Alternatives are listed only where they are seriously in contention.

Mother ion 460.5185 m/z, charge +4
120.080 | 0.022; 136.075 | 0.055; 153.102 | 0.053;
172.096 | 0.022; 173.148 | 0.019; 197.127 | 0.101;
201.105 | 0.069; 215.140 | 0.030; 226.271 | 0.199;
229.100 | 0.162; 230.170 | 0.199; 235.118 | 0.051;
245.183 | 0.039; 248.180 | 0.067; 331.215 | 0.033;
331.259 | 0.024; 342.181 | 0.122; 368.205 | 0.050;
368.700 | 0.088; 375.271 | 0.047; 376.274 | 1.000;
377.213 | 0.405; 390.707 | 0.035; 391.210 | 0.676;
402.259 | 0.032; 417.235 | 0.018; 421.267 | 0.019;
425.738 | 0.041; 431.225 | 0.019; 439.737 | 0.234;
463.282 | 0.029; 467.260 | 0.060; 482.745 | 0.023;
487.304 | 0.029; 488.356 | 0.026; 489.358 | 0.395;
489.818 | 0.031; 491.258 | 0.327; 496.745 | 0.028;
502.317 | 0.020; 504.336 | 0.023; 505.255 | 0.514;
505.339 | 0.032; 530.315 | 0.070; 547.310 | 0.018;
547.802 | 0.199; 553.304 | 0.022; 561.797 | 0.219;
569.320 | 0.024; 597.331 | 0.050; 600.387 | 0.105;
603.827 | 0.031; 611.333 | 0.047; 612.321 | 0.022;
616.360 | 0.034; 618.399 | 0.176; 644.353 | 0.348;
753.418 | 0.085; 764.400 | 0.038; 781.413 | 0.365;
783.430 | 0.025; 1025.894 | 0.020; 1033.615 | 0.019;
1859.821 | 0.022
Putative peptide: [+229.1629]-TAQNHPMLVELK[+229.1629] - 99%
Calculated mass: 1838.0490 Da; Precursor mass error: -2.2 ppm; Backbone bonds with an ion: 10 of 11; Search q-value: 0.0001; Protein match: U6 snRNA-associated Sm-like protein LSm4 (LSM4, Q9Y4Z0); Taxon: Homo sapiens; Measured neutral mass: 1838.045 Da; Order taken from the database: A2-Q3
Fragment assignments: 201.11 int PM-CO, 229.10 int PM, 230.17 intact tag, 235.12 int HP, 245.18 y2²⁺, 331.22 b1, 342.18 int PML, 376.27 y1, 391.21 b5²⁺, 431.23 b6-NH3²⁺, 439.74 b6²⁺, 489.36 y2, 496.75 b7-NH3²⁺, 502.32 a3, 505.26 b7²⁺, 530.32 b3, 561.80 b8²⁺, 600.39 y3-H2O, 611.33 b9²⁺, 616.36 a4, 618.40 y3, 644.35 b4, 753.42 a5, 781.41 b5

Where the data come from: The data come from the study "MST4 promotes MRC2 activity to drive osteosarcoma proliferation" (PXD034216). The sample analysed here came from Homo sapiens. The sample: strain: SaOS-2; material: osteosarcoma cells; tmt mix: MST4 overexpression and empty vector control, three replicates each. Peptides were produced with trypsin as the protease. Spectra were acquired by HCD fragmentation; the instrument was Orbitrap Fusion.